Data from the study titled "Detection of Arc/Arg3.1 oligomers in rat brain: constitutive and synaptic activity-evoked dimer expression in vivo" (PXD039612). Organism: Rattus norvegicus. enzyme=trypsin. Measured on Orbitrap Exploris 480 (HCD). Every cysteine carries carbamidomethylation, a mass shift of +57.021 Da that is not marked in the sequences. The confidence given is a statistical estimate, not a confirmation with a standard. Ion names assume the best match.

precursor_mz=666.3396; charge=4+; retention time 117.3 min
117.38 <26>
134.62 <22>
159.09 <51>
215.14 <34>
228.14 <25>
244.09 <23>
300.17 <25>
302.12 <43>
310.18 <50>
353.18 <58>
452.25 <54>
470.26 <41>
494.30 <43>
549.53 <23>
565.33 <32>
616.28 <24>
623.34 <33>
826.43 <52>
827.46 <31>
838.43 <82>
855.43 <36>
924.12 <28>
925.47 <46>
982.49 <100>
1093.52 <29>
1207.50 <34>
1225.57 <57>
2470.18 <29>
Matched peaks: y2 +YK at 310.18, y4 +AL at 494.30, y5 +E at 623.34, y7 +TN at 838.43, y8 +S at 925.47, y9 +G at 982.49, y11 +DQ at 1225.57, b5 at 470.26, b8 +IDQ at 826.43, y10-NH3 at 1093.52, b4-H2O at 353.18, b5-H2O at 452.25, b6-H2O at 565.33, a2 at 215.14, QV internal at 228.14, DQ internal at 244.09, LW internal at 300.17, WD internal at 302.12, W immonium at 159.09
Putative peptide: ELGAVIDQVAAALWDQGSTNEALYK [90%]
Mods: none | Molecular formula: C118H184N30O40 | Error: +0.3 ppm | Backbone bonds with an ion: 9 of 24 | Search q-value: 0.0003 | Protein: Atlastin-1 (Atl1, Q6PST4) | Location: 502-526 | Taxon: Rattus norvegicus